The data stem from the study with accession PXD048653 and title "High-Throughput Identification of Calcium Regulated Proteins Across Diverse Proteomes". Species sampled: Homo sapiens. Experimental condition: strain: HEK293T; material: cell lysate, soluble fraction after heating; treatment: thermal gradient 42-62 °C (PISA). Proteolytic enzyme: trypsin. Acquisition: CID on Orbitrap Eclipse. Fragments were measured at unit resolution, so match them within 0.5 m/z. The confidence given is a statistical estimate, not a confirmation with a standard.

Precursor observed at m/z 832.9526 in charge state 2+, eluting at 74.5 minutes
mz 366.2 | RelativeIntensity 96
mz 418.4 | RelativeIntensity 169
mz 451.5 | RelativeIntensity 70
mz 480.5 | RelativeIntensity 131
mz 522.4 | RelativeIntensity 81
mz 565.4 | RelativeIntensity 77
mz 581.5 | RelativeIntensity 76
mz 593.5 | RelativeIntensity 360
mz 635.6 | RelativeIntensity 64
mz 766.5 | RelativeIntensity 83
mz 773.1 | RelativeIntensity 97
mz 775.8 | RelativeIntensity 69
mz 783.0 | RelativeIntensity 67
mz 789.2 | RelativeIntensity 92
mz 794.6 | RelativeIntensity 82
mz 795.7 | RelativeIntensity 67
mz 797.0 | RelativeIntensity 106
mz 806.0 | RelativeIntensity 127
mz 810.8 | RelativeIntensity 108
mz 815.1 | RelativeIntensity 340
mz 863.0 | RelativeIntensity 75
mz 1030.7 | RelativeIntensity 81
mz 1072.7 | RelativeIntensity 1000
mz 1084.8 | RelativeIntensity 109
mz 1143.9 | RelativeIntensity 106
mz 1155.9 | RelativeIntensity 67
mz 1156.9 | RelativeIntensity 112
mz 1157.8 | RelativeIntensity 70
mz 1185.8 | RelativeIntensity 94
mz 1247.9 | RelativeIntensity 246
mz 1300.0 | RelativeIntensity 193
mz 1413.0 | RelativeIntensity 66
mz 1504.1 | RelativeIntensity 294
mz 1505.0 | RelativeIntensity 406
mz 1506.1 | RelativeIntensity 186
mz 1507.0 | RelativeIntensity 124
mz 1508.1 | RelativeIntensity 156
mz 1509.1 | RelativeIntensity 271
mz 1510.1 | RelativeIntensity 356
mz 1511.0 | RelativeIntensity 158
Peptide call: [+304.2071]-LYTQGYISYPR
Chance of being right: 0.90
Modifications: a TMTpro tag on the N-terminus
Theoretical neutral mass: 1663.8894 Da
Error: +0.7 ppm
Matched intensity: 16%
Measured neutral mass: 1663.891 Da
Fragment assignments: y4 = 522.4; y5 +I = 635.6; y9 = 1084.8; y10 +Y = 1247.9; b2 +[+304.2071]-LY = 581.5; b4 +TQ = 810.8; b6 +GY = 1030.7; b7 +I = 1143.9; y3-NH3 or b1 = 418.4